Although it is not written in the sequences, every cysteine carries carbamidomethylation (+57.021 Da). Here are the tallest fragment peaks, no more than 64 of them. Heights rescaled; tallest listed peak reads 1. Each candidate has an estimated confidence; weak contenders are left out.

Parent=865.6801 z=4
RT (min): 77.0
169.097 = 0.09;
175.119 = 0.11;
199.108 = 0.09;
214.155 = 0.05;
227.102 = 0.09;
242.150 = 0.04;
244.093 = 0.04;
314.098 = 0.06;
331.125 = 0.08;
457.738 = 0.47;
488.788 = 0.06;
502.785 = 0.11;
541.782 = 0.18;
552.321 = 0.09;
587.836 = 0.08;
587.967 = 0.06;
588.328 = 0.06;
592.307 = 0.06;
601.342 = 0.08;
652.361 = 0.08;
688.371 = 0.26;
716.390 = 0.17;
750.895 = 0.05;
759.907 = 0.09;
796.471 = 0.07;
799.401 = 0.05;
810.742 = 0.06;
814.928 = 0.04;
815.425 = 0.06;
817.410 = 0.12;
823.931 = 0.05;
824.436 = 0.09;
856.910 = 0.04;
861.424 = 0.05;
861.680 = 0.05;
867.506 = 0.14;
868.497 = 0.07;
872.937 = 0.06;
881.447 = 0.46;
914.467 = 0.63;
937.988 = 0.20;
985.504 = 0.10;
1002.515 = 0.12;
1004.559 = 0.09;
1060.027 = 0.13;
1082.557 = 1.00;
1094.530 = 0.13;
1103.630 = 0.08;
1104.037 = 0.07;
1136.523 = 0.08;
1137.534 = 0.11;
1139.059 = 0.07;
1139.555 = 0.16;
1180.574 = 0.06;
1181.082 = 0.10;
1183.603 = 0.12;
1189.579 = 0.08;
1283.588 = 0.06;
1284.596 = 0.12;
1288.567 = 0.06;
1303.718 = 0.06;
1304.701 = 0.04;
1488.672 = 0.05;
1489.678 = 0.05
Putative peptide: LLREQGVAHVAEQSQDLEDSATPAPESGGNVVR [firm, 99%]
Modifications: none
Mass error: -3.3 ppm
Organism: Ruegeria pomeroyi
Precursor neutral mass: 3458.691 Da
Residues whose order the peaks leave open: L1-V7, S20-A21, G28-V32
Peaks accounted for: {"PA internal": 169.10, "y1": 175.12, "TP internal": 199.11, "PE internal": 227.10, "QD internal": 244.09, "SQD internal": 331.13, "y9^2": 457.74, "b9^2": 502.79, "y11^2": 541.78, "b10^2": 552.32, "b11^2": 587.84, "b16^3": 587.97, "y12^2": 592.31, "y6": 601.34, "b12^2": 652.36, "y7": 688.37, "b13^2": 716.39, "b14-H2O^2": 750.90, "b14^2": 759.91, "b7": 796.47, "y8-H2O": 799.40, "b15-H2O^2": 814.93, "b15-NH3^2": 815.43, "y8": 817.41, "b15^2": 823.93, "b15^2 iso1": 824.44, "parent-NH3^4": 861.42, "parent-NH3^4 iso1": 861.68, "b8": 867.51, "b16-NH3^2": 872.94, "b16^2": 881.45, "y9": 914.47, "b17^2": 937.99, "y10": 985.50, "b18^2": 1002.52, "b9": 1004.56, "b19^2": 1060.03, "y11": 1082.56, "b20-H2O^2": 1094.53, "b10": 1103.63, "b21^2": 1139.06, "b21^2 iso1": 1139.56, "b22-H2O^2": 1180.57, "b22-NH3^2": 1181.08, "y12": 1183.60, "b22^2": 1189.58, "b12": 1303.72}

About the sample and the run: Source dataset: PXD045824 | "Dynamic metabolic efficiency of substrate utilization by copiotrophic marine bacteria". The study covers Alteromonas macleodii and Ruegeria pomeroyi DSS-3. Recorded for this sample: strain: DSS-3; material: cells; medium: acetate. The protease here was trypsin. Acquisition was done on Orbitrap Fusion.